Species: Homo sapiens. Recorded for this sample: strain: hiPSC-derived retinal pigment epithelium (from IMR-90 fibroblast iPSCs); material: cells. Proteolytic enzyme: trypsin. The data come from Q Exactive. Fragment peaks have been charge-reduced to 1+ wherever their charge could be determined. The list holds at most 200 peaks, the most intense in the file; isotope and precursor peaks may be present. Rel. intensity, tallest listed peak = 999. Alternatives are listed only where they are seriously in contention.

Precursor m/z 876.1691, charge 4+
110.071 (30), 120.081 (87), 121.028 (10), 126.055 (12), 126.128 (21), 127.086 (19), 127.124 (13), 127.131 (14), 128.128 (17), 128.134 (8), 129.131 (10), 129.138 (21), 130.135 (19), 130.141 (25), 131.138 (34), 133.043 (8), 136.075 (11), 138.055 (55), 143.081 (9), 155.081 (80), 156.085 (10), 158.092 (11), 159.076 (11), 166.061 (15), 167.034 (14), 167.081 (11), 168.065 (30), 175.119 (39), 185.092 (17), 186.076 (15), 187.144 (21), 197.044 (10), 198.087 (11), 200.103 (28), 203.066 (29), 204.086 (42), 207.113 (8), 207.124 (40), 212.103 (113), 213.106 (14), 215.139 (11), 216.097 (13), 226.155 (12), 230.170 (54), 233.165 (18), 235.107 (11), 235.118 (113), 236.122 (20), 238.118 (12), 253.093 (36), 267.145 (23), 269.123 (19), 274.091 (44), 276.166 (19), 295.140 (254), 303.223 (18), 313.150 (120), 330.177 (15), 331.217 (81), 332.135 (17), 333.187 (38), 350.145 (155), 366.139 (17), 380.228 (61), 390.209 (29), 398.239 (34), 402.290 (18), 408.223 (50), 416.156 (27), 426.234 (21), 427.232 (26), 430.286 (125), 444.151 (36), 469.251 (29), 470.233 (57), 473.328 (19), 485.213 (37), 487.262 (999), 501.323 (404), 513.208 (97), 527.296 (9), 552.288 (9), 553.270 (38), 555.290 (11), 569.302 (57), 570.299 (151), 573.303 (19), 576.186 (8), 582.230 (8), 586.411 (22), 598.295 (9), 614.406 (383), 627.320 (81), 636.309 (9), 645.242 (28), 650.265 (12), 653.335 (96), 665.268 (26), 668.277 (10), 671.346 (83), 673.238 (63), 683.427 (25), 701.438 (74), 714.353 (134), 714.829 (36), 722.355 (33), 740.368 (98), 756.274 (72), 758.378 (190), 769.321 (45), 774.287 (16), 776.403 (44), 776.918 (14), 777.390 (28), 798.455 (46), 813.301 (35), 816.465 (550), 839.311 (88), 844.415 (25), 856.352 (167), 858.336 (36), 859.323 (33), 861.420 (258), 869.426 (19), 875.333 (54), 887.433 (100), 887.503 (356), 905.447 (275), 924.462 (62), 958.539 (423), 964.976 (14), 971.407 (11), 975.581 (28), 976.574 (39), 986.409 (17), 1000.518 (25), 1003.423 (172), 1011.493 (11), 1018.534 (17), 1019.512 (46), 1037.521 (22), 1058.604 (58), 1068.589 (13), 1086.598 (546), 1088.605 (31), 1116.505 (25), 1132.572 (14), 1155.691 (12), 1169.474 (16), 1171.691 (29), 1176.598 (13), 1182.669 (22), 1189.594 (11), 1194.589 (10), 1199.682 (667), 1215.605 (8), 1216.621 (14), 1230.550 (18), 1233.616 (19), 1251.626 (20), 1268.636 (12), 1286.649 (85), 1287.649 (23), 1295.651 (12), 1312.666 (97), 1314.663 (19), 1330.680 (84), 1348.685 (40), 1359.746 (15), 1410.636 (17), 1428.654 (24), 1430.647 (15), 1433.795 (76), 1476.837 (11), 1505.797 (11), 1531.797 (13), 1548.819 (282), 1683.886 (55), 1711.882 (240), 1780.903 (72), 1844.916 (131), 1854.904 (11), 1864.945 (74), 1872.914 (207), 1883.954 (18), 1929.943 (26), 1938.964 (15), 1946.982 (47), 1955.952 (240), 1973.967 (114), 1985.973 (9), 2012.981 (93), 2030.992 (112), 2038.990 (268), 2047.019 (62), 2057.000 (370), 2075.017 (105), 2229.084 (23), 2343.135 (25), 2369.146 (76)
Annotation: 175.12 = y1 +R, 276.17 = y2 +T, 333.19 = y3 +G, 390.21 = y4 +G, 487.26 = y5 +P, 668.28 = y6 +T(ph), 769.32 = y7 +T, 856.35 = y8 +S, 1003.42 = y9 +F, 1116.51 = y10 +L, 1428.65 = y14, 714.83 = y14²⁺, 331.22 = b1 +(tmt)-T, 430.29 = b2 +V, 501.32 = b3 +A, 614.41 = b4 +I, 701.44 = b5 +S, 816.47 = b6 +D, 887.50 = b7 +A, 958.54 = b8 +A, 1086.60 = b9 +Q, 1199.68 = b10 +L, 1433.80 = b12 +PH, 1548.82 = b13 +D, 1711.88 = b14 +Y, 158.09 = y1-NH3, 469.25 = y5-H2O, 470.23 = y5-NH3, 570.30 = y6-H3PO4, 650.27 = y6-H2O, 671.35 = y7-H3PO4, 758.38 = y8-H3PO4, 905.45 = y9-H3PO4, 1018.53 = y10-H3PO4, 1176.60 = y12-H3PO4, 1233.62 = y13-H3PO4, 1330.68 = y14-H3PO4, 1410.64 = y14-H2O, 683.43 = b5-H2O, 798.46 = b6-H2O, 1068.59 = b9-H2O, 1531.80 = b13-NH3, 303.22 = a1, 402.29 = a2, 473.33 = a3, 586.41 = a4, 1058.60 = a9, 1171.69 = a10, 1683.89 = a14, 127.09 = internal PG-CO, 143.08 = internal AA, 155.08 = internal PG, 159.08 = internal GT, 187.14 = internal TL-CO, 198.09 = internal GGT-H2O, 200.10 = internal AQ, 203.07 = internal SD, 207.11 = internal FS-CO, 207.12 = internal PH-CO, 212.10 = internal PGG, 215.14 = internal TL, 216.10 = internal GGT, 235.11 = internal FS, 235.12 = internal PH, 253.09 = internal HD, 313.15 = internal TPGG, 350.15 = internal PHD, 416.16 = internal HDY, 426.23 = internal PGGTL, 513.21 = internal PHDY, 573.30 = internal PGGTLF, 576.19 = internal HDYC(cam), 673.24 = internal PHDYC(cam), 774.29 = internal PHDYC(cam)T, 110.07 = immonium H, 120.08 = immonium F, 133.04 = immonium C(cam), 136.08 = immonium Y, 230.17 = whole tag, 126.13 = reporter, 127.12 = reporter, 127.13 = reporter, 128.13 = reporter, 128.13 = reporter, 129.13 = reporter, 129.14 = reporter, 130.14 = reporter, 130.14 = reporter, 131.14 = reporter, 156.09 = internal PG+i, 213.11 = internal PGG+i, 236.12 = internal PH+i
Proposed peptide: (tmt)-TVAISDAAQLPHDYC(cam)TTPGGTLFSTT(ph)PGGTR
Confidence: secure
Other possibilities: nothing close
Modified residues: a TMT 6/10/11-plex tag on the N-terminus, carbamidomethylation on C15 and phosphorylation on T26; Bond coverage: 24 of 30; From protein: Eukaryotic translation initiation factor 4E-binding protein 2 (EIF4EBP2, Q13542); Position in protein: 21-51; Taxon: Homo sapiens